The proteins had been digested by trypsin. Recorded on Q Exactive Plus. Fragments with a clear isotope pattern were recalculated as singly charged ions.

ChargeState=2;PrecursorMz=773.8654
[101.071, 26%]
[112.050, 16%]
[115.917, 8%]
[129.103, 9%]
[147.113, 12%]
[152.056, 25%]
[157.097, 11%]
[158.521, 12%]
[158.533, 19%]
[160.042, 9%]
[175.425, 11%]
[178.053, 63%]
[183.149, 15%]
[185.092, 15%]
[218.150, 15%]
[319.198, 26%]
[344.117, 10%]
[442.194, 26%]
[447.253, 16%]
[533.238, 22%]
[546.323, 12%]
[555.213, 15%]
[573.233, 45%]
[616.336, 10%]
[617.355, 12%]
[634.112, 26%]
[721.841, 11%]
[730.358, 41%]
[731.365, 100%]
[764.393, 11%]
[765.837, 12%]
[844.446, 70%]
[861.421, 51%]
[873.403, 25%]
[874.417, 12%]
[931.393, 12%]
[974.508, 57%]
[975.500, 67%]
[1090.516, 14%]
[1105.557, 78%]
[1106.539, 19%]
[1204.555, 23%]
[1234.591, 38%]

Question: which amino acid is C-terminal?
Residue: arginine (R).

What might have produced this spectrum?
LDNNDMIDQLEAR
Confidence: very high

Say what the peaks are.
{"immonium Q": 101.071, "internal DNN": 344.117, "b5-NH3": 555.213, "y5": 616.336, "y6": 731.365, "y7": 844.446, "b8": 931.393, "y8": 975.500, "y9": 1090.516, "y10": 1204.555}

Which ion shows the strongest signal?
At m/z 731.365: y6, corresponding to the last 6 residues (DQLEAR), charge 1+.